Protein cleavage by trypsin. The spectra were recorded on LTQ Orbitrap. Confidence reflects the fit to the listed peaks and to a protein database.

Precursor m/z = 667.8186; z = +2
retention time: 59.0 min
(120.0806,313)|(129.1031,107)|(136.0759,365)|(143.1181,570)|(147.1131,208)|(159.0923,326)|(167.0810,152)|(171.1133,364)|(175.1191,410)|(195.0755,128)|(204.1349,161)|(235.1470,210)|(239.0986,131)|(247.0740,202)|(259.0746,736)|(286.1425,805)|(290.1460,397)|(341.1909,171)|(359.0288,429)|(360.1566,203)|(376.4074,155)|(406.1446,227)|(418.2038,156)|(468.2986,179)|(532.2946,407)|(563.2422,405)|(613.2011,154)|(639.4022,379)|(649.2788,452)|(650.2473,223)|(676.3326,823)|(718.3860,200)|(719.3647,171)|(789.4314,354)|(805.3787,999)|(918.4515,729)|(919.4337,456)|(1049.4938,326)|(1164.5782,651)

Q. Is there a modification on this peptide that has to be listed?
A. No, none to report.

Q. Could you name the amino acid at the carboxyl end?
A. That is arginine (R).

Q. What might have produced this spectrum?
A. {"AVDMLELTGDDR": 0.99}

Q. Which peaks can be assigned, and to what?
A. 805.38 y7; 676.33 y6; 286.14 b3; 918.45 y8; 143.12 a2; 175.12 y1; 563.24 y5; 290.15 y2; 171.11 b2; 1049.49 y9; 360.16 int(DML); 247.07 int(DM)

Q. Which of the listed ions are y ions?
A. y1, y2, y5, y6, y7, y8 and y9.